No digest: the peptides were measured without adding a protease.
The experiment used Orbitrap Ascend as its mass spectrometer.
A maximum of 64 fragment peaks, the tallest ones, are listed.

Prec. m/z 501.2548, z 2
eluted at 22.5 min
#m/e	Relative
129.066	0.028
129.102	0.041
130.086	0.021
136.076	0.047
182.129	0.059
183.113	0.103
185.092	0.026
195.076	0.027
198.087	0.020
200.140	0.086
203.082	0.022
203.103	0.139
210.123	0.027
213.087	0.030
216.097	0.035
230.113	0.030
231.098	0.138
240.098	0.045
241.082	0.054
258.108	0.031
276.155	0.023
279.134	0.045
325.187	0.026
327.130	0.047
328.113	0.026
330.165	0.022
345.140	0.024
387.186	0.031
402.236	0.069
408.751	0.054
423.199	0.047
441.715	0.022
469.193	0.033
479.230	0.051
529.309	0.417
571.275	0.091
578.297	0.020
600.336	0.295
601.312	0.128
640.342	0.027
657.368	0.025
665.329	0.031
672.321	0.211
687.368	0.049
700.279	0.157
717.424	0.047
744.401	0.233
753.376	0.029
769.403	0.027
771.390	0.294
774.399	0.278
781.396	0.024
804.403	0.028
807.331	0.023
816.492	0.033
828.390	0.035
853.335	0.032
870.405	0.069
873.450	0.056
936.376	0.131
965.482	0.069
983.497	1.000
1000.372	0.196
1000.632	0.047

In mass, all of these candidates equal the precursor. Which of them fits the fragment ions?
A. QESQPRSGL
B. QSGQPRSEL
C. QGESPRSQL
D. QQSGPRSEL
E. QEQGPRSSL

A; QESQPRSGL.

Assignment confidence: 99%
Peak annotations:
230.11  a2
240.10  b2-H2O
241.08  b2-NH3
258.11  b2
276.16  y3
327.13  b3-H2O
328.11  b3-NH3
345.14  b3
529.31  y5
640.34  y6-NH3
657.37  y6
744.40  y7
870.41  b8
873.45  y8
Apparently also in the isolation window: VVMRDPASK (2+), giving y4 402.24, b5 601.31, b7 769.40, y7 804.40